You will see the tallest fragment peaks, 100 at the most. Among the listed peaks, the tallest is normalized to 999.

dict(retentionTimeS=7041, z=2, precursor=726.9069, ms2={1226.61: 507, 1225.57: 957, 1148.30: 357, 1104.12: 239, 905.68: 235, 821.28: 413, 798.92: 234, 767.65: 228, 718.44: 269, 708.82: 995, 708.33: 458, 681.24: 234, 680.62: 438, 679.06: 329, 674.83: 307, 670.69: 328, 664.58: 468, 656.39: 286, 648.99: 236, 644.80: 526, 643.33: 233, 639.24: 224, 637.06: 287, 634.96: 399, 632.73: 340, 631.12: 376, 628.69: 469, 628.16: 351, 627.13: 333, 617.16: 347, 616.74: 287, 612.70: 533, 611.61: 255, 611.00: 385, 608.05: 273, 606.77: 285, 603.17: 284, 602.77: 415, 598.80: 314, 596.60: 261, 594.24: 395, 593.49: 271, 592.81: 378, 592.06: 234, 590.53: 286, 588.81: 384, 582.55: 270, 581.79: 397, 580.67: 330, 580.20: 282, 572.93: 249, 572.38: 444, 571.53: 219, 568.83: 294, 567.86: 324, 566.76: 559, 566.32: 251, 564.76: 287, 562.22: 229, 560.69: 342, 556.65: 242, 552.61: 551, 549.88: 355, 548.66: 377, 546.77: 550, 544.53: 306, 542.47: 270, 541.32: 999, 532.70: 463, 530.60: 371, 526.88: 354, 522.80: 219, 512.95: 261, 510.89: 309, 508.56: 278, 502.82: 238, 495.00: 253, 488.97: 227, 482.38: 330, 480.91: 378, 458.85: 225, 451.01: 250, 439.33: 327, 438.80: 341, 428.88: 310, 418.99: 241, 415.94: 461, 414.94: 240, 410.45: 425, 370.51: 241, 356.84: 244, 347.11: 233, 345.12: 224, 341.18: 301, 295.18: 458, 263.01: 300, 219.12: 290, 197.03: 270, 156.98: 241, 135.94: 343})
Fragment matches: y3 +VAR (345.12), y5 +PV (541.32), y6 +D (656.39), y11 (1225.57), b3 +QVL (341.18), y5 M+1 (542.47), y11 M+1 (1226.61)
Candidates: {"QVLLDDLDPVVAR": "fairly confident, 90%"}
Mods: none
Theoretical neutral mass: 1451.7984 Da
Measured neutral mass: 1451.799 Da
Order not shown by the fragments: Q1-V2, L4-L7, P9-V10, V11-R13

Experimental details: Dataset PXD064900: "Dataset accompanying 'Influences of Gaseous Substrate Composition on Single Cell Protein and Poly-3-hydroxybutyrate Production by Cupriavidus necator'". The sample is from Cupriavidus necator H16. Recorded for this sample: strain: H16 (ATCC 17699); material: cell pellet; medium: defined minimal medium DSM 55 modified. Peptides were produced with trypsin as the protease. For these measurements the instrument was Orbitrap Fusion Lumos. Low-resolution MS/MS; allow 0.5 m/z on fragment masses.